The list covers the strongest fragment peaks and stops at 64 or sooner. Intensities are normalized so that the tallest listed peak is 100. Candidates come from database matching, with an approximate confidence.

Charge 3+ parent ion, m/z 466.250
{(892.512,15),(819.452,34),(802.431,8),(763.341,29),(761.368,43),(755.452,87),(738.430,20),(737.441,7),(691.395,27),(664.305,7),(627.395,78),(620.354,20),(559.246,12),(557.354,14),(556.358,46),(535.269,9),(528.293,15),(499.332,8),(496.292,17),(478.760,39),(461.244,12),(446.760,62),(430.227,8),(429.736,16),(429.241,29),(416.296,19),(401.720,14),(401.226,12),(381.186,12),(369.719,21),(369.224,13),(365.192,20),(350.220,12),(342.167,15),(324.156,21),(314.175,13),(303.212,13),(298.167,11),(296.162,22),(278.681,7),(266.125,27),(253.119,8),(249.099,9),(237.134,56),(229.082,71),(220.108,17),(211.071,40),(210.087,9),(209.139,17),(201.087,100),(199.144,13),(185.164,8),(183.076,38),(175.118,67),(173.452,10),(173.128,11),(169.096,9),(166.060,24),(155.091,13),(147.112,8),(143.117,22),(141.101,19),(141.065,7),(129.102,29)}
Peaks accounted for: y1 at 175.118, y2 at 303.212, y3 at 416.296, y5 at 620.354, y6 at 691.395, y7 at 819.452, y8²⁺ at 478.760, y9²⁺ at 528.293, b2 at 229.082, b3 at 342.167, y4-CH4SO at 499.332, y5-CH4SO at 556.358, y6-CH4SO at 627.395, y7-CH4SO at 755.452, y7-NH3 at 802.431, y7-NH3²⁺ at 401.720, y8-CH4SO at 892.512, y8-CH4SO²⁺ at 446.760, y9-CH4SO²⁺ at 496.292, b2-H2O at 211.071, b3-H2O at 324.156, a2 at 201.087, a3 at 314.175, IVH internal at 350.220, VHQ internal at 365.192
Peptide: [+26.0157]-DSIVHQAGM[+15.9949]LKR
Conf.: 85%
Calculated mass: 1395.7293 Da
Explained intensity: 57%
Bonds covered: 9 of 11
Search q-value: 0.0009
From protein: Actin-related protein 2/3 complex subunit 2 (Arpc2, Q9CVB6)
Protein positions: 107-118
Species: Mus musculus
Neutral mass: 1395.728 Da
Residues the ladder does not order: D1-S2, G8-M9

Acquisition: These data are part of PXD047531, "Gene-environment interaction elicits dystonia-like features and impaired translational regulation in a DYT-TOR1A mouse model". Sample species: Mus musculus. Conditions of this sample: material: cerebral cortex; treatment: naive (no nerve injury); fraction: 5. Digestion protease: trypsin. Fragment spectra were generated by HCD and measured on Orbitrap Fusion.